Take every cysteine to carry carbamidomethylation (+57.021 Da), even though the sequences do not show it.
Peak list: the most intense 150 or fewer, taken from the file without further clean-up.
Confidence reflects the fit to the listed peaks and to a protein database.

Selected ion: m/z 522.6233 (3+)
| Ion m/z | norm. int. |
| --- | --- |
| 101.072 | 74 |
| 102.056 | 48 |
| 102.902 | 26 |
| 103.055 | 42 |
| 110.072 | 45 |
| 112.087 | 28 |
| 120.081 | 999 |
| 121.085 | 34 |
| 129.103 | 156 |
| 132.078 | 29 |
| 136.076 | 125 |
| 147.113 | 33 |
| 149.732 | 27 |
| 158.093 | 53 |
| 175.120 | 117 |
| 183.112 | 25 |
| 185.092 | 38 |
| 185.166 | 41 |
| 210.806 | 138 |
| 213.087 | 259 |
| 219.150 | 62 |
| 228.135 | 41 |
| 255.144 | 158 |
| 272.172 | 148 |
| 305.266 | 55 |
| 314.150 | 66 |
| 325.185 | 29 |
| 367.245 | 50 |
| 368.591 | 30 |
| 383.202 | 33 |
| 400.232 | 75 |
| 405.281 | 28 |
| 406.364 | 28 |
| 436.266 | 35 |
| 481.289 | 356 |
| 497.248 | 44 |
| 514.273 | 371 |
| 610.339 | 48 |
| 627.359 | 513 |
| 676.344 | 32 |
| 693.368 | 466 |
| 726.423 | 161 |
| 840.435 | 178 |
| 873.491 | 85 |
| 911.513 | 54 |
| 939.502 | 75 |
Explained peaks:
mz,ion
175.120,y1 +R
272.172,y2 +P
400.232,y3 +Q
514.273,y4 +N
627.359,y5 +L
726.423,y6 +V
873.491,y7 +F
367.245,b3 +RPL
481.289,b4 +N
693.368,b6 +PD
840.435,b7 +F
939.502,b8 +V
158.093,y1-NH3
255.144,y2-NH3
383.202,y3-NH3
497.248,y4-NH3
610.339,y5-NH3
676.344,b6-NH3
911.513,a8
185.092,PD-CO internal
213.087,PD internal
228.135,LN internal
325.185,PLN internal
101.072,imm Q
112.087,imm R-NH3
120.081,imm F
121.085,imm F iso1
Peptide call: RPLNPDFVLNQPR (secure, 99%)
Formula: C70H112N22O19
Backbone bonds with an ion: 9 of 12
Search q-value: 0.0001
Protein match: 3-isopropylmalate dehydratase small subunit (leuD, Q0K8G9)

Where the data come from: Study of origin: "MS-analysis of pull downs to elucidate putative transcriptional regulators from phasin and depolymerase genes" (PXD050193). The origin of the sample is Cupriavidus necator H16. Recorded for this sample: strain: Re2058/pCB113 (derived from H16); material: promoter pull-down eluate from crude protein extract; medium: mineral salts medium with canola oil and urea; treatment: promoter DNA pull-down. Digest: trypsin. Instrument | Q Exactive HF. Peaks come from MaxQuant's processed lists, in which most multiply charged fragments are given as 1+.